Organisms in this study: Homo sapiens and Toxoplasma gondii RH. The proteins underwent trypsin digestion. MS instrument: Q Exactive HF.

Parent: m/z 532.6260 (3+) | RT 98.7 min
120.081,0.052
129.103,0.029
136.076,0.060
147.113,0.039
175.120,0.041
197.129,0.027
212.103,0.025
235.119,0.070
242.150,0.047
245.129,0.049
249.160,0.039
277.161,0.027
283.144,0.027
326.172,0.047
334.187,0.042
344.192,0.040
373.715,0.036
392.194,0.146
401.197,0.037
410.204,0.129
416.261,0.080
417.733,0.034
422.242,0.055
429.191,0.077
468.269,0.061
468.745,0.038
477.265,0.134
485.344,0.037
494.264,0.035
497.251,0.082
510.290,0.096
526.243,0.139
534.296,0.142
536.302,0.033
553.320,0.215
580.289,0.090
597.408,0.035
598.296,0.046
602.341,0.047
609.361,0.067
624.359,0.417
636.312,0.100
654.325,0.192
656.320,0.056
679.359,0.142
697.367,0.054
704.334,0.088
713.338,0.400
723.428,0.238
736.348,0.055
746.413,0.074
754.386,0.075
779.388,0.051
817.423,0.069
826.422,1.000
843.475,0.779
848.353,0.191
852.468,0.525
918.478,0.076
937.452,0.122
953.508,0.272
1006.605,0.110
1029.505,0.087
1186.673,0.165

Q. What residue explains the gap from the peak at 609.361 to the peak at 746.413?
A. They sit 137.052 apart, and that matches histidine (H) (residue mass 137.059).

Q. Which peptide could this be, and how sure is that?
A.
1) PGGPTPFVPHVYTVK | high

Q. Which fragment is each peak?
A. [(120.08, "F immonium"), (129.10, "y1-H2O"), (136.08, "Y immonium"), (147.11, "y1"), (212.10, "b3"), (334.19, "int(VPH)"), (373.72, "y6^2+"), (392.19, "b5-H2O"), (410.20, "b5"), (422.24, "y7^2+"), (494.26, "b10^2+"), (497.25, "int(PHVY)"), (510.29, "y4"), (536.30, "y9-H2O^2+"), (598.30, "int(PHVYT)"), (609.36, "y5"), (636.31, "b7-H2O"), (654.33, "b7"), (697.37, "int(PHVYTV)"), (746.41, "y6"), (843.48, "y7"), (1186.67, "y10")]

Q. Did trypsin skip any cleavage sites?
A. No missed sites.

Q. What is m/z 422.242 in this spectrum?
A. m/z 422.242 is due to y7^2+, that is, the last 7 residues (PHVYTVK), charge 2+.